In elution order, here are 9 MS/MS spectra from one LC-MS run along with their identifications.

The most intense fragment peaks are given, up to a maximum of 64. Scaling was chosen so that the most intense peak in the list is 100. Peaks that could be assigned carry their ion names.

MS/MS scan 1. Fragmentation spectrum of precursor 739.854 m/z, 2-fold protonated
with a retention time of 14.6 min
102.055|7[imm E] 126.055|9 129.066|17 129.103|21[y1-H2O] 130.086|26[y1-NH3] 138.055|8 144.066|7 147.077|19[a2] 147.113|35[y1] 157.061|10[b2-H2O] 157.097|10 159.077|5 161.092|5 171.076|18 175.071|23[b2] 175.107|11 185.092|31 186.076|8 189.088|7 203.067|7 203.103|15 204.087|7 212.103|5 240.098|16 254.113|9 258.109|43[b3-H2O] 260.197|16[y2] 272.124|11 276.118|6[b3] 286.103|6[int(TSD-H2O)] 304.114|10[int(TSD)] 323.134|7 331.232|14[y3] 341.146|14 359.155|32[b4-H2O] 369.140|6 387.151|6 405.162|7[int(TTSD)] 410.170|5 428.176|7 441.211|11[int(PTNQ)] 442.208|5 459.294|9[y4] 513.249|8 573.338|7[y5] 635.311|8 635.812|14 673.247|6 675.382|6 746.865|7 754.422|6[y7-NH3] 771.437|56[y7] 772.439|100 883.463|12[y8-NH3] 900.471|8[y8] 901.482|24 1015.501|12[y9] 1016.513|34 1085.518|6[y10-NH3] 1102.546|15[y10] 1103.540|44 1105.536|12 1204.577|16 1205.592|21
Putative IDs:
#1 SSTTSDEPTNQALK [confident]
Chemical formula: C59H99N17O27
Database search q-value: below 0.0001

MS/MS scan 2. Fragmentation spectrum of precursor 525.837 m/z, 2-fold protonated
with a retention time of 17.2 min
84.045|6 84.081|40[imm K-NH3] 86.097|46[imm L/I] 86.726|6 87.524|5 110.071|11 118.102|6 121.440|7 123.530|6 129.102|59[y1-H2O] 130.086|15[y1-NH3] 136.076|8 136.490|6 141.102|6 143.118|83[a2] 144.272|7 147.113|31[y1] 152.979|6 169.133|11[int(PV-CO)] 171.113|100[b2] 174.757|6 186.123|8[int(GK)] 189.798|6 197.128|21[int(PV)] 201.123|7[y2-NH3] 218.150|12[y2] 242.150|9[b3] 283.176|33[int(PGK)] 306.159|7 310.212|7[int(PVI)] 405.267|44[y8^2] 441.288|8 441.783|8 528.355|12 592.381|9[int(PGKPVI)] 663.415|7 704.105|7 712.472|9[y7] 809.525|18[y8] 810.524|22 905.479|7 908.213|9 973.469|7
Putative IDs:
#1 GLAPGKPVIAK [confident]
Chemical formula: C49H87N13O12
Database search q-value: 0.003

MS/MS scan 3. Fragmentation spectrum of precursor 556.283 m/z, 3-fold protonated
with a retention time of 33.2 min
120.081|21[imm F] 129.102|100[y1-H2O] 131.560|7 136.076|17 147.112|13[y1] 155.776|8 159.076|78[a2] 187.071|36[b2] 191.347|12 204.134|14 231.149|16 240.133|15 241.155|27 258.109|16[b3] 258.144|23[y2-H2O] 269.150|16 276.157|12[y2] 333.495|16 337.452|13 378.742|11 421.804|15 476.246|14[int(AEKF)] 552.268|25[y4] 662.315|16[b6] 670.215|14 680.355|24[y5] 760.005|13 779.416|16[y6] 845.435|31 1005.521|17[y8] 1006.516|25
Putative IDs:
#1 DAAEKFPEVKFEEK [confident]
Chemical formula: C76H115N17O25
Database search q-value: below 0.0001

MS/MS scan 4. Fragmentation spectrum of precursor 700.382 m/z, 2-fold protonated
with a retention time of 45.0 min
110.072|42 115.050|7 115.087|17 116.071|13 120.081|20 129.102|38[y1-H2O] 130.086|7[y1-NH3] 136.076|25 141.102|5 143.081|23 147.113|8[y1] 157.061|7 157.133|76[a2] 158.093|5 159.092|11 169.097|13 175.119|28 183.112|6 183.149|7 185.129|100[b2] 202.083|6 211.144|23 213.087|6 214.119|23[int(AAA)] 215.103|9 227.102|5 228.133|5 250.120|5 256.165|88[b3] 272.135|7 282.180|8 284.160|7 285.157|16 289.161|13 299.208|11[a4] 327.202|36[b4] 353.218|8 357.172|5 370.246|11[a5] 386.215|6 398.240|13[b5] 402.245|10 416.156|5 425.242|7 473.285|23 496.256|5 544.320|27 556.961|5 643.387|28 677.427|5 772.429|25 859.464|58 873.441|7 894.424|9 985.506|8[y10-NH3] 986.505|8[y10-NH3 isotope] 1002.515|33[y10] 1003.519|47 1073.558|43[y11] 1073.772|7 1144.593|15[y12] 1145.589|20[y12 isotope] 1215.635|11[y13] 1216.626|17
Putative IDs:
#1 ALAAANAELAAASQK [fairly confident]
Chemical formula: C59H102N18O21
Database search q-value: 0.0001

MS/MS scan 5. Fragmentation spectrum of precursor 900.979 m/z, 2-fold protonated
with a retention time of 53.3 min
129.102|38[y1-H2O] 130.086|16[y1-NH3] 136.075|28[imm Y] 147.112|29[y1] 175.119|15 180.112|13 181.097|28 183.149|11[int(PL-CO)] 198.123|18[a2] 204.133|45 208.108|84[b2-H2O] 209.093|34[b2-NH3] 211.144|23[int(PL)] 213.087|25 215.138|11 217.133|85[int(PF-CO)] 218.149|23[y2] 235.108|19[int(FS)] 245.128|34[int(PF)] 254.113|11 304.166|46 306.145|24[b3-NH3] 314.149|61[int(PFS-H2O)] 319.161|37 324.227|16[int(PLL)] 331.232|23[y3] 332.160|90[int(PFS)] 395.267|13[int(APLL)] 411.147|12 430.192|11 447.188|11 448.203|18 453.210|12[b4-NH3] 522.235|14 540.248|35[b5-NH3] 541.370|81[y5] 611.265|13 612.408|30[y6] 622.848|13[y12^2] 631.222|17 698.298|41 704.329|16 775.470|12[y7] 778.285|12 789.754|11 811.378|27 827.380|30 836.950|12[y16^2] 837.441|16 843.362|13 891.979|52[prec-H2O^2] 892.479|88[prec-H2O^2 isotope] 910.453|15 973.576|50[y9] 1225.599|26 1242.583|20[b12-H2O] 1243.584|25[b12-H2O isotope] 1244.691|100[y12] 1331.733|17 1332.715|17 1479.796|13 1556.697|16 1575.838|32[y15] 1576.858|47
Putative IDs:
#1 QPPFSPSSPTYAPLLAK [confident]
Chemical formula: C85H129N19O24
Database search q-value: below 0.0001

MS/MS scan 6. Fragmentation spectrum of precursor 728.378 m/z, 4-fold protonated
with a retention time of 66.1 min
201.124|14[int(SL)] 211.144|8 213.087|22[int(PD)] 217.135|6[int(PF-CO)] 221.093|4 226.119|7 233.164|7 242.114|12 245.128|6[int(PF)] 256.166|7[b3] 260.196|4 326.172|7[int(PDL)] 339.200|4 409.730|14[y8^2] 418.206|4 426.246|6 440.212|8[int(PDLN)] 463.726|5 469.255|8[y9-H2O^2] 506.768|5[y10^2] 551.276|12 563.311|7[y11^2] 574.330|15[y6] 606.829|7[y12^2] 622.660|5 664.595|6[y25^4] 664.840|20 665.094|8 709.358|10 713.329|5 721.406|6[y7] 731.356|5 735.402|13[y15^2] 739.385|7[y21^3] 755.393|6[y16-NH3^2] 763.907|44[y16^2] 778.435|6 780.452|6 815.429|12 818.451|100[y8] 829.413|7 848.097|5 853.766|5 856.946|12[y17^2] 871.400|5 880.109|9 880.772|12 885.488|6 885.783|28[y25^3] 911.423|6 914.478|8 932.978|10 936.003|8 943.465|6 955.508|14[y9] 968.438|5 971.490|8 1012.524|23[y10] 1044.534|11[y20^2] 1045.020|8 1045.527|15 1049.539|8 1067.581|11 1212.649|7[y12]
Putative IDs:
#1 VGVPDLNKFNNWGGSLSIGHPFAATGVR [fairly confident]
Chemical formula: C132H200N38O37
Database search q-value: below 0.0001

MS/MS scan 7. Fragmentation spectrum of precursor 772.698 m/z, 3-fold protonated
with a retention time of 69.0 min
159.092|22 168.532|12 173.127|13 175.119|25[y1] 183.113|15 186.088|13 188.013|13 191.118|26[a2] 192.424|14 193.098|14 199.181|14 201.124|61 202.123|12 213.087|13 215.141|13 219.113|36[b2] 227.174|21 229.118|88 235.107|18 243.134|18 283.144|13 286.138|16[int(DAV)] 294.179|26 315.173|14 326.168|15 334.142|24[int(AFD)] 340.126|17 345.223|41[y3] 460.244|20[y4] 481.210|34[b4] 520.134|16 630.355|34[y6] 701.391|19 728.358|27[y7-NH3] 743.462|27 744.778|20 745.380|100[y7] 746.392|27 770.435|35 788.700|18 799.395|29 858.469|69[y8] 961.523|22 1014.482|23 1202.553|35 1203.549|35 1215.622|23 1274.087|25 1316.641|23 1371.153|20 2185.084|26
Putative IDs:
#1 FAFDIYDTEGNGQIDAVDLGR [fairly confident]
Chemical formula: C102H150N26O36
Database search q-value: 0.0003

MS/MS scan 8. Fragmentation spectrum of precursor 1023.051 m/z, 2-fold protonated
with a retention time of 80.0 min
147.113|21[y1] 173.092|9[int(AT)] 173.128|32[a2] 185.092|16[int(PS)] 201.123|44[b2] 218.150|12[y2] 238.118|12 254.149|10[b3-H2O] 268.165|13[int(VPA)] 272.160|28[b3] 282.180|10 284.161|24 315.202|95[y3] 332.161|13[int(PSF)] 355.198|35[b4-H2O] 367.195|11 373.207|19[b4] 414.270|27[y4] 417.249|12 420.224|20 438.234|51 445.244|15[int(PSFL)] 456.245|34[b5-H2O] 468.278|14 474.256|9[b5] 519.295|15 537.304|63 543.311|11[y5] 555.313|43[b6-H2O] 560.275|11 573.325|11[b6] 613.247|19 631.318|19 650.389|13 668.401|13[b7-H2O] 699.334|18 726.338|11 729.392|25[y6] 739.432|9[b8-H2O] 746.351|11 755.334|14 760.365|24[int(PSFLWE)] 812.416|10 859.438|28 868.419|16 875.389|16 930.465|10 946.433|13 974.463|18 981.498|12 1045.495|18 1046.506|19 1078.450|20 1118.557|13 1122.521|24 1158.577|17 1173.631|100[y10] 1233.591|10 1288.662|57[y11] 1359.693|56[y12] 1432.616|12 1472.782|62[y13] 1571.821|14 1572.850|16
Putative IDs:
#1 SLATTVLADPSFLWEVPAK [confident]
Chemical formula: C96H149N21O28
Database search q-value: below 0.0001

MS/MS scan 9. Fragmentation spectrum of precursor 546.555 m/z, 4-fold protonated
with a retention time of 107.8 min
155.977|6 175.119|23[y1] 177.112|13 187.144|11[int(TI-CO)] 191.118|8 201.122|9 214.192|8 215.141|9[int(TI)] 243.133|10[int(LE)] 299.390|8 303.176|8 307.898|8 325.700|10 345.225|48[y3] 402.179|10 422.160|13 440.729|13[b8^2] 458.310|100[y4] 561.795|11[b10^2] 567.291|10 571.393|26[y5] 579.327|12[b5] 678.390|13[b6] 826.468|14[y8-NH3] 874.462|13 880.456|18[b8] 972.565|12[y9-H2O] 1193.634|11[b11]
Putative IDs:
#1 KHEALVSDLEAFGNTILGLR [fairly confident]
Chemical formula: C97H159N27O30
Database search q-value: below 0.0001

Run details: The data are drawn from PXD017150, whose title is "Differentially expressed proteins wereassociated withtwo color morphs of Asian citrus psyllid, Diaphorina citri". The sample was taken from Diaphorina citri. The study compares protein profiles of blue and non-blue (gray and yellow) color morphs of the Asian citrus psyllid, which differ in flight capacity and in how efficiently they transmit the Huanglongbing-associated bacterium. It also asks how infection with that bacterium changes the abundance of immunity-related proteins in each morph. Digestion enzyme: trypsin. Tandem mass spectra were obtained on Q Exactive.